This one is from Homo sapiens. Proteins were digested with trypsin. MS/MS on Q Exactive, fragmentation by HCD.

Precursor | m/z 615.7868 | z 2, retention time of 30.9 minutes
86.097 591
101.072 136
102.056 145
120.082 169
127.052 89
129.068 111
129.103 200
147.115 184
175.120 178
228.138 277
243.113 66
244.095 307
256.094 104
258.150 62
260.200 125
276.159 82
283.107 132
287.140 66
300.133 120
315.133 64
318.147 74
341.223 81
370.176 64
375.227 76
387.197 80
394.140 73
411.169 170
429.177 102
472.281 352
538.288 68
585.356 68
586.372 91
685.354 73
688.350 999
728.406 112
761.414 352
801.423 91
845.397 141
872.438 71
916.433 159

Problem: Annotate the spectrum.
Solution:
147.115 y1+
260.200 y2+
375.227 y3+
538.288 y4+
685.354 y5+
845.397 y6+
916.433 y7+
129.068 b2+
244.095 b3+
315.133 b4+
129.103 y1-H2O+
101.072 a2+
287.140 a4+
86.097 imm. L/I
120.082 imm. F

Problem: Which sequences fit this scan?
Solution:
- AGDAAC(cam)FYDIK (confidence 0.99)

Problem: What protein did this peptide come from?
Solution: Apoptosis-inducing factor 1, mitochondrial (AIFM1, O95831), residues 436 to 446.

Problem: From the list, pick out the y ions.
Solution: y1, y2, y3, y4, y5, y6 and y7.